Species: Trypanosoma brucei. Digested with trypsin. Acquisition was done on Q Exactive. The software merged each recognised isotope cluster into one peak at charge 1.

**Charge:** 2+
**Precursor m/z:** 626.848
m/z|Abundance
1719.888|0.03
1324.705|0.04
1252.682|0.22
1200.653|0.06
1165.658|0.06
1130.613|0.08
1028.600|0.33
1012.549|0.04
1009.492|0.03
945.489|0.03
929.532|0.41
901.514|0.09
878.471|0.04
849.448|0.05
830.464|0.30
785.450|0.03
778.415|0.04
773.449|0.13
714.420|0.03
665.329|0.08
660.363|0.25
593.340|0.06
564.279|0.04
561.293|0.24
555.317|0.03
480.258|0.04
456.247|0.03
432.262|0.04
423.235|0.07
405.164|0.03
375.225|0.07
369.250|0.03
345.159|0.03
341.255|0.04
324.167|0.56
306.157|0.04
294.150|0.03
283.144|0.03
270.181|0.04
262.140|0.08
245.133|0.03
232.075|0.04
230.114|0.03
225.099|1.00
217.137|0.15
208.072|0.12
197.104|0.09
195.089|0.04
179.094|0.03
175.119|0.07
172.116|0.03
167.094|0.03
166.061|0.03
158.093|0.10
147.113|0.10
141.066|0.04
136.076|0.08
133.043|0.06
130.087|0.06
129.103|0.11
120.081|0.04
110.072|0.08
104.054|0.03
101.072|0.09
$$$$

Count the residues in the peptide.
Residues: 12.

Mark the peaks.
225.099 b2
324.167 b3
929.532 y9
1028.600 y10
830.464 y8
660.363 y6
561.293 y5
773.449 y7
129.103 y1-H2O
147.113 y1
197.104 a2
262.140 y2
110.072 Imm-H
423.235 b4
375.225 y3
593.340 b6
130.087 y1-NH3
1165.658 y11
306.157 b3-H2O
480.258 b5
878.471 b9
270.181 int VGI
369.250 int VVGI

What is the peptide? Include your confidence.
SHVVGIVGELDK
Match confidence: 0.99